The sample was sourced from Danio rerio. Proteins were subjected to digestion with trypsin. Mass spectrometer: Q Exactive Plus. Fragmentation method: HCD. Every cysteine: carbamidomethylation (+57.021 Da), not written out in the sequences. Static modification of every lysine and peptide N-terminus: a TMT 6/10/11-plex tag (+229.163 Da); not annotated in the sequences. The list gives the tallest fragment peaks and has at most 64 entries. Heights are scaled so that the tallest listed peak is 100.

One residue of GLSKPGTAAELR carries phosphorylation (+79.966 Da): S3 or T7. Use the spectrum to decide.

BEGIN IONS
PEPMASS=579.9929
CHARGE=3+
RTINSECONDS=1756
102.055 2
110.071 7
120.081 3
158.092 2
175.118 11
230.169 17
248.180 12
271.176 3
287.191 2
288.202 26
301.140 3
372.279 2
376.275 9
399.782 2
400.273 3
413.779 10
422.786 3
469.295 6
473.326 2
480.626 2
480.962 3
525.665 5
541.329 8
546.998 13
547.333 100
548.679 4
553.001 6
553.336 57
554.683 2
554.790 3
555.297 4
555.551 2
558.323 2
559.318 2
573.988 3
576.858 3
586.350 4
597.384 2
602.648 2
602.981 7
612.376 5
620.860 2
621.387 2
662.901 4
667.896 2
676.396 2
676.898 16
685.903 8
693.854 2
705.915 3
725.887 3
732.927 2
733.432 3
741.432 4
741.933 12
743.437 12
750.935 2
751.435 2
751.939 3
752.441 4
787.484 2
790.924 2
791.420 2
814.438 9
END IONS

Judged by y9++ at 586.350 and y8 at 814.438, the fit is to S3 and not to T7. The site is S3: GLS(ph)KPGTAAELR.

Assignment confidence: high, 99%
Fragment annotation:
- 547.333: p-H3PO4+++
- 288.202: y2
- 230.169: tag ion
- 676.898: b10-H3PO4++
- 175.118: y1
- 413.779: b4-H3PO4++
- 814.438: y8
- 469.295: b3-H3PO4
- 612.376: b9-H3PO4++
- 586.350: y9++
- 576.858: b8-H3PO4++
- 573.988: p-H2O+++
- 725.887: b10++
- 271.176: y2-NH3
- 400.273: b2
- 372.279: a2
- 287.191: b1
- 158.092: y1-NH3
- 620.860: y10-H3PO4++
- 102.055: imm. E
- 559.318: y5